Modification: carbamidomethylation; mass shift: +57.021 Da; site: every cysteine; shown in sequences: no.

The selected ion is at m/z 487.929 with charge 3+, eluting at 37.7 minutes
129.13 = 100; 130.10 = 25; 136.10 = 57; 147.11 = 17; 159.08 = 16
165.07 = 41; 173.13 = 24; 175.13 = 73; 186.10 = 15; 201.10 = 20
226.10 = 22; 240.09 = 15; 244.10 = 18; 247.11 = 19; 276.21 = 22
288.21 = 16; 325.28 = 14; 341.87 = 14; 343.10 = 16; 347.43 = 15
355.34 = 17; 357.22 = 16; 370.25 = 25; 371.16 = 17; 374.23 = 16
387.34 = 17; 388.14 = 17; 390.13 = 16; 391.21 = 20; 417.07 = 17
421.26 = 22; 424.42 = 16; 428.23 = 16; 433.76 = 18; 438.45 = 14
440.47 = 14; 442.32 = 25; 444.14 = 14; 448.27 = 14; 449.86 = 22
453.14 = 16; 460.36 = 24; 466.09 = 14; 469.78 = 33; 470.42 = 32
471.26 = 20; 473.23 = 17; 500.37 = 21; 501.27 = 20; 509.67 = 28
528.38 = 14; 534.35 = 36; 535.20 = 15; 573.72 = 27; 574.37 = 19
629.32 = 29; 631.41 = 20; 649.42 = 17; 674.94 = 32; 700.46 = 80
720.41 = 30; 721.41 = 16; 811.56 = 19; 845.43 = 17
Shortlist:
1) LSDKGLKADLMDR - 0.99
Modified residues: none | Monoisotopic mass: 1460.7657 Da | Explained intensity: 20% | Backbone bonds with an ion: 7 of 12 | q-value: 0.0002 | Neutral mass: 1460.765 Da | Order not fixed by the main ion series: D3-K7, M11-D12
Peak annotations:
- y1, 175.13
- b2, 201.10
- a3, 288.21
- y3, 421.26
- y4, 534.35
- y4 isotope, 535.20
- y11^2 or y5-H2O, 631.41
- y5, 649.42
- y12^2, 674.94
- y6, 720.41
- y6 isotope, 721.41

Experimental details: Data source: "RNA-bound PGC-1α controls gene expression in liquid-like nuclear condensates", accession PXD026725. Source species: Mus musculus. The enzyme used for digestion was trypsin. MS2 resolution: low (0.5 m/z tolerance).